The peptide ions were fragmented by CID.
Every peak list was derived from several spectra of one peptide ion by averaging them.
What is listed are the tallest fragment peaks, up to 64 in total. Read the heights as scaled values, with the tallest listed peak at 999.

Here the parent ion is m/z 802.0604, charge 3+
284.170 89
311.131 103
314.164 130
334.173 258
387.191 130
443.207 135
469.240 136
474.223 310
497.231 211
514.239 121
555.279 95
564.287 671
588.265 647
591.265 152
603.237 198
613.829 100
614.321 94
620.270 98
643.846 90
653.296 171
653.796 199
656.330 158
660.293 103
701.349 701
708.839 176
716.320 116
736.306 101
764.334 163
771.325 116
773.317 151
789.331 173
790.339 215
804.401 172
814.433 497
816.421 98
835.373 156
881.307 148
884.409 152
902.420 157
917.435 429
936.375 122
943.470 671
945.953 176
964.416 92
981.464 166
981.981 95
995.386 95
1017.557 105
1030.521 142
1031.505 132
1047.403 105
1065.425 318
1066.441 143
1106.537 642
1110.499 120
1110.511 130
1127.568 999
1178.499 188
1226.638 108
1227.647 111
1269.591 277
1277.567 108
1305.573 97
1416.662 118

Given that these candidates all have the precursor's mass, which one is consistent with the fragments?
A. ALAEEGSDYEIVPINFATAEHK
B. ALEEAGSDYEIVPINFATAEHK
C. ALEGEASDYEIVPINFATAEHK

Candidate B: ALEEAGSDYEIVPINFATAEHK. How many b and y ions match? 17 for A, 20 for B and 16 for C.

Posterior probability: 98%
Assigned peaks: y2 = 284.170, y6 = 656.330, y8 = 917.435, y9 = 1030.521, y10 = 1127.568, y10^2 = 564.287, y11 = 1226.638, y11^2 = 613.829, y14^2 = 816.421, y17^2 = 945.953, y18^2 = 981.464, y20^2 = 1110.511, b3 = 314.164, b4 = 443.207, b5 = 514.239, b8 = 773.317, b9 = 936.375, b10 = 1065.425, b11 = 1178.499, b12 = 1277.567, y10-18^2 = 555.279, b10-18 = 1047.403, y11^2 isotope = 614.321, y18^2 isotope = 981.981, b10 isotope = 1066.441, y11 isotope = 1227.647